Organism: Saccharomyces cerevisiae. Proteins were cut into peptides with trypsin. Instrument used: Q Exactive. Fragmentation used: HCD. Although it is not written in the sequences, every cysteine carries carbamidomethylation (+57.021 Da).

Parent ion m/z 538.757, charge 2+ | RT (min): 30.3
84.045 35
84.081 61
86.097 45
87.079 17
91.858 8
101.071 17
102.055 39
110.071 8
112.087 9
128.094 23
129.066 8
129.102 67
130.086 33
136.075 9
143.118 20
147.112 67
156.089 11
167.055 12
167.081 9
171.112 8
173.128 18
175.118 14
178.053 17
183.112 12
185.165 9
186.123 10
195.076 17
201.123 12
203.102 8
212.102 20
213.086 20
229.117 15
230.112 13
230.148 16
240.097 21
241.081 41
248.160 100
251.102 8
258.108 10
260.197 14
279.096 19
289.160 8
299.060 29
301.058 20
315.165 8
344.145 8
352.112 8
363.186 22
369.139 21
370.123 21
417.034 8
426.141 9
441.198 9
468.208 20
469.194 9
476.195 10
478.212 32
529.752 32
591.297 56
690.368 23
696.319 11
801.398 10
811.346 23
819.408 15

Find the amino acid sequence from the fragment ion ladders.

The uncharged mass of the precursor at m/z 538.757 (2+) is 1075.499 Da.

y series from the C-terminal end, starting value H2O + H+ (19.018):
y1 147.112: +128.094 = K
y2 248.160: +101.048 = T
y3 363.186: +115.026 = D
y4 478.212: +115.026 = D
y5 591.297: +113.085 = L/I
y6 690.368: +99.071 = V
y7 819.408: +129.040 = E
Delta (MH+ - last y): 257.10 = a gap that fits A + W, or C(+57.02) + P, or E + Q (order open)

These steps get as far as [257.10]EVLDDTK, leaving the gaps open. L is written for L/I.

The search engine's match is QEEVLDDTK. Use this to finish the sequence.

257.10 = QE (calculated 257.101)
The whole peptide comes to 1075.503 Da, against 1075.499 measured.

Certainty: 99%
Interpreted peaks:
  248.160 y(2)
  147.112 y(1)
  129.102 y(1)-H2O
  84.081 Imm-K-NH3
  591.297 y(5)
  86.097 Imm-L/I
  241.081 b(2)-NH3
  102.055 Imm-E
  84.045 Imm-E-H2O
  130.086 y(1)-NH3
  529.752 parent-H2O^2
  478.212 y(4)
  690.368 y(6)
  811.346 b(7)-H2O
  363.186 y(3)
  370.123 b(3)-NH3
  240.097 b(2)-H2O
  369.139 b(3)-H2O
  468.208 b(4)-H2O
  101.071 a(1)
  230.148 y(2)-H2O
  819.408 y(7)
  229.117 int EV
  230.112 a(2)
  201.123 int EV-CO
  696.319 b(6)-H2O
  258.108 b(2)
  801.398 y(7)-H2O
  469.194 b(4)-NH3
  344.145 int LDD